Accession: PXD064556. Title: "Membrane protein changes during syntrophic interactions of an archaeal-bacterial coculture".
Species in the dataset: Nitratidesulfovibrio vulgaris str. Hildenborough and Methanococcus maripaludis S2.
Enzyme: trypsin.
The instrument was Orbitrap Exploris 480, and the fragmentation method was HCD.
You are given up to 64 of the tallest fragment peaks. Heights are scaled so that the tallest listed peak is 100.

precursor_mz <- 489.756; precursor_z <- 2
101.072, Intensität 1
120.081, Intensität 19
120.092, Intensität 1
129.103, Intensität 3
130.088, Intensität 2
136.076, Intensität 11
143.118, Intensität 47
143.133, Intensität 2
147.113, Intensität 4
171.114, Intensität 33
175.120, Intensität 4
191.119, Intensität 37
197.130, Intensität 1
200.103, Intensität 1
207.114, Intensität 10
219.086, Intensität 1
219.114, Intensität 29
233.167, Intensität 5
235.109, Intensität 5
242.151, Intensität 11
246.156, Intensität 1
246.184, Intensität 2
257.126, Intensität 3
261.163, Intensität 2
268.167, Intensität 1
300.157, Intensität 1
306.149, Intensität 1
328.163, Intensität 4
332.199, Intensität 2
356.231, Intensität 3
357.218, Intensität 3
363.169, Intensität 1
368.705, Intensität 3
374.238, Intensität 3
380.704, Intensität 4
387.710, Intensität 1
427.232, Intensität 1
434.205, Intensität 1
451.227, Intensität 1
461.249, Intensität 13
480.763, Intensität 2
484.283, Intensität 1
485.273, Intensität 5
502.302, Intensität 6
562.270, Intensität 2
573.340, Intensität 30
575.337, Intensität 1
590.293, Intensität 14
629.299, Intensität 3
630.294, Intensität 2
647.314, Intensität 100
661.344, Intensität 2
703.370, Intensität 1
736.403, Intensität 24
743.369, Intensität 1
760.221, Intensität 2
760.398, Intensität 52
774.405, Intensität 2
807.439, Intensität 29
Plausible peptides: {"AFIGESQAR": "99%"}
Monoisotopic mass: 977.4930 Da; Matched intensity: 52%; Bond coverage: 6 of 8; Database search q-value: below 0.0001; From protein: Rubrerythrin (MMP0633, Q6LZJ4); Position in protein: 11-19; Taxon: Methanococcus maripaludis
Fragment ions: y1 (175.120), y2 (246.156), y4 (461.249), y5 (590.293), y6 (647.314), y7 (760.398), y7^2 (380.704), b2 (219.114), b3 (332.199), y6-H2O (629.299), y7-NH3 (743.369), a2 (191.119), QA internal (200.103), FI-CO internal (233.167), FI internal (261.163), IGE internal (300.157), Imm-Q (101.072), Imm-F (120.081)
Probably co-isolated: GLAYAQQVK/2 at m/z 489.28, with y1 (147.113), b2 (171.114), b3 (242.151), y2 (246.184), y4 (502.302), y5 (573.340), y6 (736.403), y7 (807.439)